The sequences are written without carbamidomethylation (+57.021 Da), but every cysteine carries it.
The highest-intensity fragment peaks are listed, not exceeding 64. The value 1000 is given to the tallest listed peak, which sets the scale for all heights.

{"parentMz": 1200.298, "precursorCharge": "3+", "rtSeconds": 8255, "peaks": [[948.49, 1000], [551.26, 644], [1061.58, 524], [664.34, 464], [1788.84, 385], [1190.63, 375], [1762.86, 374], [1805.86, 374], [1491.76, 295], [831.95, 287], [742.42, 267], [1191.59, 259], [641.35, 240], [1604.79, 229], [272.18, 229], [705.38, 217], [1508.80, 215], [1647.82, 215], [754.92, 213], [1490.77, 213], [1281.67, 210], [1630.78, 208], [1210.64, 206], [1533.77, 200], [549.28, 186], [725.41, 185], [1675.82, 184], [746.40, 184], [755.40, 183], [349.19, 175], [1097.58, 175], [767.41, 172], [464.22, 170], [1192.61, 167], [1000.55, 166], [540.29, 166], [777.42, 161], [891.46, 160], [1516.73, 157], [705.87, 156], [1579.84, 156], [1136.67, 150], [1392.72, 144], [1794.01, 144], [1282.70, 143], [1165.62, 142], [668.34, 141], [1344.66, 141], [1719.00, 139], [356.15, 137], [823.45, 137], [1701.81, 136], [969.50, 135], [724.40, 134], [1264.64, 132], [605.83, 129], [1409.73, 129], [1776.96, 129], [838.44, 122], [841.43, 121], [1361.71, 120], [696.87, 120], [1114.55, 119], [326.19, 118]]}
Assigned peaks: 349.19 y3 +AMK | 464.22 y4 +D | 551.26 y5 +S | 664.34 y6 +I | 777.42 y7 +I | 891.46 y8 +N | 948.49 y9 +G | 1061.58 y10 +I | 1190.63 y11 +E | 1361.71 y12 +K[Carbamyl] | 1533.77 y14 +GD | 1647.82 y15 +N | 1805.86 y17 +SA | 641.35 b6 | 742.42 b7 +T | 1097.58 b10 +PEE | 549.28 b10++ | 1210.64 b11 +I | 605.83 b11++ | 1281.67 b12 +A | 1409.73 b13 +Q | 705.38 b13++ | 1508.80 b14 +V | 754.92 b14++ | 1579.84 b15 +A | 1794.01 b17 +TI | 1344.66 y12-NH3 | 1516.73 y14-NH3 | 1630.78 y15-NH3 | 1701.81 y16-NH3 | 1788.84 y17-NH3 | 326.19 b3-H2O | 724.40 b7-H2O | 1192.61 b11-H2O | 1264.64 b12-NH3 | 1392.72 b13-NH3 | 696.87 b13-NH3++ | 1490.77 b14-H2O | 1491.76 b14-NH3 | 746.40 b14-NH3++ | 831.95 b16-H2O++ | 1776.96 b17-NH3 | 356.15 internal-PEE
Interpretation: QSKPVTTPEEIAQVATISANGDK[Carbamyl]EIGNIISDAMK (probable, 90%)
Modified residues: carbamylation on K23; Chemical formula: C152H256N42O56S; Cleavages seen: 21 of 33; Residues whose order the peaks leave open: Q1-T6, P8-E10, T16-I17, S18-A19, G21-D22, A32-K34

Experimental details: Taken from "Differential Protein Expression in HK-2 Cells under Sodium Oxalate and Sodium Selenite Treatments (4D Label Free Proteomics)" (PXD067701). The sample derives from Homo sapiens. Recorded for this sample: strain: HK-2; material: cells. Proteolytic enzyme: trypsin. Instrument and fragmentation method: Q Exactive, HCD.